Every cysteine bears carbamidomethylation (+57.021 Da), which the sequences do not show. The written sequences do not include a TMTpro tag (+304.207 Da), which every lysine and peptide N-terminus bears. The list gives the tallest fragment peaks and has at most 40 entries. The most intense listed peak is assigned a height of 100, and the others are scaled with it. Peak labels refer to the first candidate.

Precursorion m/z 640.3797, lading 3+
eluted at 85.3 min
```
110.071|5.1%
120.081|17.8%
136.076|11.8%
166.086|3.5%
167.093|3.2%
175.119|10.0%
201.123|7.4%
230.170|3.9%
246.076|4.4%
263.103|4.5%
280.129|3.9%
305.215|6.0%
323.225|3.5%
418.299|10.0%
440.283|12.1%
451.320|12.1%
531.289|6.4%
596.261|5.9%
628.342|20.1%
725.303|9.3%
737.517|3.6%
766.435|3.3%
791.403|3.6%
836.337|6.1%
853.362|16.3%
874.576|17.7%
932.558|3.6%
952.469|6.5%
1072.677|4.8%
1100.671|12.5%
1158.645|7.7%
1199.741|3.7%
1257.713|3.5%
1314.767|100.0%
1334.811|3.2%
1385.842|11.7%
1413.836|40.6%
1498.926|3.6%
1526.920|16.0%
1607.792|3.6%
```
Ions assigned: 166.086 (y1), 280.129 (y2), 737.517 (b1), 874.576 (b2), 1100.671 (b4), 1199.741 (b5), 1314.767 (b6), 1413.836 (b7), 1526.920 (b8), 263.103 (y2-NH3), 1072.677 (a4), 1385.842 (a7), 1498.926 (a8), 110.071 (imm H), 120.081 (imm F), 305.215 (tag ion)
Best candidate: KHPEVDVLINF
How sure: near certain, 99%
Theoretical neutral mass: 1918.1173 Da | Intensity explained: 59% | Protein match: ATP-citrate synthase (Acly, P16638) | Protein positions: 561-571 | Organism: Rattus norvegicus

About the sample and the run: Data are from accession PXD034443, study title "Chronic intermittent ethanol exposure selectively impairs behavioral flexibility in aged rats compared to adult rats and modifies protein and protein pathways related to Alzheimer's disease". The sample analysed here came from Rattus norvegicus. Protein cleavage by trypsin. Mass spectrometer: Q Exactive HF.